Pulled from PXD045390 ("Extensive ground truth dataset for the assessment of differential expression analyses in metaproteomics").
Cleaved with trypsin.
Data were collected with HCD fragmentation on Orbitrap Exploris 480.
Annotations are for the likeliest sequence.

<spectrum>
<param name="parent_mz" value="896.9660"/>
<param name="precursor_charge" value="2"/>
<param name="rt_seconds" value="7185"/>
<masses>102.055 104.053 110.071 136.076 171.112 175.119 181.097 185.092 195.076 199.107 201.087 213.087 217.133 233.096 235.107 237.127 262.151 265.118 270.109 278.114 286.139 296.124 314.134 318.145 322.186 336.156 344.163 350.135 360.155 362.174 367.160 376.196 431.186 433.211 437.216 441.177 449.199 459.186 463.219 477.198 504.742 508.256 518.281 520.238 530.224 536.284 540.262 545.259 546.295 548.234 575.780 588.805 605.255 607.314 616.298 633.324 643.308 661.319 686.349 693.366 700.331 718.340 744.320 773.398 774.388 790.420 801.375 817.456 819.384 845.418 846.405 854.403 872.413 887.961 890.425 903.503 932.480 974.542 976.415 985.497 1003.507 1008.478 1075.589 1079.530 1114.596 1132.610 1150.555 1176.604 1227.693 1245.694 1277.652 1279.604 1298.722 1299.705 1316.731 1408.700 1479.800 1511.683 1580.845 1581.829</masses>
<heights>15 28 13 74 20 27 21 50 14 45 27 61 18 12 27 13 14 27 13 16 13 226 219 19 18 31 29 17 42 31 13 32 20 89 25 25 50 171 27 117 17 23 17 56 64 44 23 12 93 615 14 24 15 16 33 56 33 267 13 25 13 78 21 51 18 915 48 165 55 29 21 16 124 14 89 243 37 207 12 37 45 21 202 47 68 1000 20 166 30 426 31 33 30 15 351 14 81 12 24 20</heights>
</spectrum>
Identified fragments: {"y1": 175.12, "y2": 262.15, "y3": 376.20, "y5": 546.30, "y6": 693.37, "y7": 790.42, "y8": 903.50, "y9": 974.54, "y10": 1075.59, "y11": 1132.61, "y12": 1245.69, "y13": 1316.73, "y14": 1479.80, "y15": 1580.85, "b2": 213.09, "b3": 314.13, "b4": 477.20, "b5": 548.23, "b6": 661.32, "b7": 718.34, "b8": 819.38, "b9": 890.43, "b10": 1003.51, "y7-17": 773.40, "y11-18": 1114.60, "y12-18": 1227.69, "y13-18": 1298.72, "y13-17": 1299.71, "b2-18": 195.08, "b3-18": 296.12, "b4-18": 459.19, "b5-18": 530.22, "b6-18": 643.31, "b7-18": 700.33, "b8-18": 801.38, "b9-18": 872.41, "b10-18": 985.50, "a2": 185.09, "a3": 286.14, "a4": 449.20, "a5": 520.24, "a6": 633.32, "p-18(2+)": 887.96, "int IG": 171.11, "int PT-18": 181.10, "int PT": 199.11, "int YA": 235.11, "int TY": 265.12, "int TYA-18": 318.15, "int TYA": 336.16, "int PTY-18": 344.16, "int PTY": 362.17, "int PTYA": 433.21, "Y immonium": 136.08}
Peptide: DPTYAIGTAIPFGLNSR
Probability correct: 99%
Modified residues: none
Theoretical neutral mass: 1791.9155 Da
Error: +1.1 ppm
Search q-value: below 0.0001
Precursor neutral mass: 1791.917 Da
Apparently also in the isolation window: EAVHVPPDYAAEMTPFDPLVGEFR/3 at m/z 896.42, with b2 201.09, y2 322.19, b4 437.22, b5 536.28, y7 817.46, b8 845.42, y8 932.48, b9 1008.48, b11 1150.56, y10 1176.60, y11 1277.65, y12 1408.70, b14 1511.68